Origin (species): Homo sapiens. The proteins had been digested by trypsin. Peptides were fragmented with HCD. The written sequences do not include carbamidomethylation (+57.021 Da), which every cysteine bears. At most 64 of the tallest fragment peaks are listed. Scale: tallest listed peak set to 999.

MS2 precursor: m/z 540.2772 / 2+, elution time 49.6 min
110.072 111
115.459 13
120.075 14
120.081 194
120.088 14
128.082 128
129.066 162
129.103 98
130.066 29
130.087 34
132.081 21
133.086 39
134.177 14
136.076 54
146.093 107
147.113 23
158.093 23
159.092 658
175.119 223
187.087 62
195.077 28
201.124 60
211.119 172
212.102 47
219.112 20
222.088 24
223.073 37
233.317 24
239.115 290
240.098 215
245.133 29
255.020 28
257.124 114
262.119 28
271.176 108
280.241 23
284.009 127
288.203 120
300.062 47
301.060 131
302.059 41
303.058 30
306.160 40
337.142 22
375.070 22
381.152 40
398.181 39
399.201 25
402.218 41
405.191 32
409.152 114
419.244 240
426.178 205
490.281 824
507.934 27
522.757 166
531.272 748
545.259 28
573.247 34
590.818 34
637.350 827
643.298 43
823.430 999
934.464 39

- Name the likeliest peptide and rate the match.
  1. QQWFAMLR - 0.99

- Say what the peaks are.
  120.081 = imm(F) | 158.093 = y1-NH3 | 159.092 = imm(W) | 175.119 = y1 | 219.112 = FA internal | 239.115 = b2-H2O | 240.098 = b2-NH3 | 245.133 = ML internal | 257.124 = b2 | 271.176 = y2-NH3 | 288.203 = y2 | 402.218 = y3-NH3 | 405.191 = WFA internal | 419.244 = y3 | 426.178 = b3-NH3 | 490.281 = y4 | 531.272 = parent-H2O(2+) | 573.247 = b4-NH3 | 637.350 = y5 | 643.298 = b5-H2O | 823.430 = y6 | 934.464 = y7-NH3